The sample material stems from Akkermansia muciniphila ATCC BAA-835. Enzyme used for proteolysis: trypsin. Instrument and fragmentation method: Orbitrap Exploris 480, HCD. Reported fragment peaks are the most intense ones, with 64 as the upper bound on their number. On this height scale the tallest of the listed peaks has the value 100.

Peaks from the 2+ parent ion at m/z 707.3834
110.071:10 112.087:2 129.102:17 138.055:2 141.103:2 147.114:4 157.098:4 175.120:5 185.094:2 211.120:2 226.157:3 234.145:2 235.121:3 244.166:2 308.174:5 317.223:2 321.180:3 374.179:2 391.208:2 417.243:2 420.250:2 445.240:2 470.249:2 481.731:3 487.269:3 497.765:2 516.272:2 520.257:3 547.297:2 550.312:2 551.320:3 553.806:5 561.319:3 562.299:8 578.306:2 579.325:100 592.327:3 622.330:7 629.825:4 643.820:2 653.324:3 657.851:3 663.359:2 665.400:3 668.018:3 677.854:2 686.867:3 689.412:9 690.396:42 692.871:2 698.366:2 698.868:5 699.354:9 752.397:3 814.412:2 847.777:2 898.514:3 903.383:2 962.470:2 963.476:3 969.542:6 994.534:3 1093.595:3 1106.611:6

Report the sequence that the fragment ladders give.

The neutral mass is 1412.752 Da for the 2+ precursor at m/z 707.3834.

y series | from C-terminus | start H2O + H+ (19.018):
y1 147.114: +128.096 = K
y2 234.145: +87.031 = S
y3 321.180: +87.035 = S
y4 420.250: +99.070 = V
y 898.514: +478.264 = residues left unassigned
y 969.542: +71.028 = A
y 1106.611: +137.069 = H
The gap from the last y ion to the whole peptide (MH+) is 307.15, which corresponds to residues left unassigned

b ions read from the N-terminal end; the starting point is a proton (1.007):
b 308.174: +307.167 = residues left unassigned
b 445.240: +137.066 = H
b 516.272: +71.032 = A
b 653.324: +137.052 = H
b 752.397: +99.073 = V
b 994.534: +242.137 = possibly E + L/I, or K + N
b 1093.595: +99.061 = V
Spacing between the final b ion and MH+ minus water: 302.15 = residues left unassigned

Combined: (307.167 Da)HAHV(242.137 Da)VSSK. These steps give only the mass of each gap.

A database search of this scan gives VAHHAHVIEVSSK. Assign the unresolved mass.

307.167: VAH, 307.164 by calculation
242.137: IE, 242.127 by calculation
Peptide mass: 1412.752 Da (calculated).

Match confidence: 0.99
Fragment ions: 129.102 (y1-H2O) | 110.071 (imm. H) | 622.330 (y11 2+) | 1106.611 (y10) | 969.542 (y9) | 698.868 (precursor-NH3 2+) | 553.806 (y10 2+) | 308.174 (b3) | 147.114 (y1) | 321.180 (y3) | 898.514 (y8) | 994.534 (b9) | 1093.595 (b10) | 657.851 (y12 2+) | 653.324 (b6) | 752.397 (b7) | 420.250 (y4) | 497.765 (b9 2+) | 516.272 (b5) | 234.145 (y2) | 547.297 (b10 2+) | 445.240 (b4)